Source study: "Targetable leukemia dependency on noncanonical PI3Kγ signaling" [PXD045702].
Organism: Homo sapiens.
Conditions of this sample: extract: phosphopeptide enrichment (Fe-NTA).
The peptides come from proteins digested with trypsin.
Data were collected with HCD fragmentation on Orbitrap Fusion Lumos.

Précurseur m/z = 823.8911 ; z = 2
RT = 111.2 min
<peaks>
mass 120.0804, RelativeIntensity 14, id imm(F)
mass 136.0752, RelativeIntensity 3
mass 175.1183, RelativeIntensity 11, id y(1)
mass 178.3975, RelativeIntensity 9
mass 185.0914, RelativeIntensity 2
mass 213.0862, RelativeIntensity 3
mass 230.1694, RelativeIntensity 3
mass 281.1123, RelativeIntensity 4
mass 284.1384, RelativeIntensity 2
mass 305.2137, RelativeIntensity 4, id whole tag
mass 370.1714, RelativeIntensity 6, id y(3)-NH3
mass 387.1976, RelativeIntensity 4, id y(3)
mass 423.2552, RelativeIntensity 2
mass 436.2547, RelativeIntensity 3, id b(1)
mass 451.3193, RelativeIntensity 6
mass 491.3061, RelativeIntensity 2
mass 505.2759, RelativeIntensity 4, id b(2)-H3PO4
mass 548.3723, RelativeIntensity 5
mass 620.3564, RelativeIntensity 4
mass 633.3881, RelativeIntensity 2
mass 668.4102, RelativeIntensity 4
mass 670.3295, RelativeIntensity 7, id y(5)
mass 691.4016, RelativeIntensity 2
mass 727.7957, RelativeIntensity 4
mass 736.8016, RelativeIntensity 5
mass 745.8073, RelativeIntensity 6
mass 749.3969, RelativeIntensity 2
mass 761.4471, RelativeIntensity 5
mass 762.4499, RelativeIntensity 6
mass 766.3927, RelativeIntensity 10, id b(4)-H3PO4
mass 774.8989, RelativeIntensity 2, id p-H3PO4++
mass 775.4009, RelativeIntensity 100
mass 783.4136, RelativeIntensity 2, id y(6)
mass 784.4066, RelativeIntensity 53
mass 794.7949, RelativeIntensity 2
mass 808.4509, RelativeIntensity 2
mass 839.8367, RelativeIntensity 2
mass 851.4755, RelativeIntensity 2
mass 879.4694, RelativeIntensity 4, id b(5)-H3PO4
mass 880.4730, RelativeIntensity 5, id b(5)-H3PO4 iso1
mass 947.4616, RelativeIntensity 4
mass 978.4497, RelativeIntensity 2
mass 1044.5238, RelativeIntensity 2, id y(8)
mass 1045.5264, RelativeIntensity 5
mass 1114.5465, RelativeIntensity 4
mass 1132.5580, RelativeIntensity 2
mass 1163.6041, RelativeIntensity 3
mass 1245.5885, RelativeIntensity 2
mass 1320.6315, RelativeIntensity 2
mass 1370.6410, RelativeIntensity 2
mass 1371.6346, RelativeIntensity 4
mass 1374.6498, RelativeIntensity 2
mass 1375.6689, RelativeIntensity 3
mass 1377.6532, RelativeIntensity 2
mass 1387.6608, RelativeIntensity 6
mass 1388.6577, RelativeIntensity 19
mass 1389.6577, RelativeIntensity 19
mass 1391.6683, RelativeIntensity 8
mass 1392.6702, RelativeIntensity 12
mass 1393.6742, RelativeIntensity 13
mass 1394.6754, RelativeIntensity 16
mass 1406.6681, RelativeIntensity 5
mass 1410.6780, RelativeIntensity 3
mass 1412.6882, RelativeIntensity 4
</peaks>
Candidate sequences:
* (tmtpro)-MS(ph)FNLPWPDR: 90%
Modifications: a TMTpro tag on the N-terminus and phosphorylation on S2 | Molecular formula: C66[13C]7H109N16[15N]2O21PS | Error: +1.7 ppm | Bonds covered: 6 of 9 | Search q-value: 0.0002 | Protein match: TBC1 domain family member 23 (TBC1D23, Q9NUY8) | Species: Homo sapiens | Stretches of unproven order: F3-N4, P6-W7, P8-D9